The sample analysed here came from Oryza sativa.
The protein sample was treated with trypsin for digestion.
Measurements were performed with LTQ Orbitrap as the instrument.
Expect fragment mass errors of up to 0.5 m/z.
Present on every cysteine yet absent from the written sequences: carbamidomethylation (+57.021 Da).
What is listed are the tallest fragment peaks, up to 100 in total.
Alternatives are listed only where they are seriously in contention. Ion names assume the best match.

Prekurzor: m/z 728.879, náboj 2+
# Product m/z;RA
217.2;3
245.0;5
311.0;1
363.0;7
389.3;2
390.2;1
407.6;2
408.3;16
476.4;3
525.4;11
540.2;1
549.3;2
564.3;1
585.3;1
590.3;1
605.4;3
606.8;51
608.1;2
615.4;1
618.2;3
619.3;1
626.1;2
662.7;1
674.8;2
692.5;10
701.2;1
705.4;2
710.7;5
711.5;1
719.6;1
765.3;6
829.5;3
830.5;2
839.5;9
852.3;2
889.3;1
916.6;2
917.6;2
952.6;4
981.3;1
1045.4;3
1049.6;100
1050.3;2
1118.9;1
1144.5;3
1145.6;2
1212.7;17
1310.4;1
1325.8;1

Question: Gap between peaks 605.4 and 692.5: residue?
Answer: A residue mass of 87.0, that of serine (S), matches the observed gap of 87.1.

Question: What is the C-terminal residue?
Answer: Arginine, R.

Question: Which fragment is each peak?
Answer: y4 476.4; y5 605.4; y6 692.5; y7 839.5; y8 952.6; y9 1049.6; y9++ 525.4; y10 1212.7; y10++ 606.8; b2 245.0; b3 408.3; b5 618.2; b6 765.3; b7 852.3; a2 217.2; b5 13C 619.3

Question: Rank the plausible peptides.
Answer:
* MLYPLFSESTLR (confidence 0.99)

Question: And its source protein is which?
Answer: tRNA (guanosine(18)-2'-O)-methyltransferase TARBP1 (LOC_Os03g01110, Q10T58), residues 978 to 989; it is shared, with other genes numbering 1.